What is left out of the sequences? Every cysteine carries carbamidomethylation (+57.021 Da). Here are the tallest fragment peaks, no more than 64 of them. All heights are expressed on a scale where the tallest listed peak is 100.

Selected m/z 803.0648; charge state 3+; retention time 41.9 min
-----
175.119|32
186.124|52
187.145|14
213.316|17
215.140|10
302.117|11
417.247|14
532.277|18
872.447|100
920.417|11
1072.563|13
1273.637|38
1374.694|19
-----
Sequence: GTGKEQSMTITGGSSLPKDDIER - good, 90%
Modified residues: none | Elemental formula: C98H167N29O39S | Calculated monoisotopic mass: 2406.1697 Da | Explained intensity: 92% | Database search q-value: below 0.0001 | Stretches of unproven order: G1-T9, G12-S14, S15-L16, P17-D19, I21-E22
Peak assignments:
-----
175.119|32 <y1>
186.124|52 <internal GK>
187.145|14 <internal TI-CO>
213.316|17 <n/a>
215.140|10 <internal TI>
302.117|11 <n/a>
417.247|14 <y3>
532.277|18 <y4>
872.447|100 <y7>
920.417|11 <b9>
1072.563|13 <y9>
1273.637|38 <y12>
1374.694|19 <y13>
-----

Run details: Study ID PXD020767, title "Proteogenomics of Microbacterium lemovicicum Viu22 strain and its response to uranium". Biological source: Microbacterium sp. LEw-1055. Sample conditions: strain: Viu22. Proteolysis: trypsin. For these measurements the instrument was Q Exactive HF.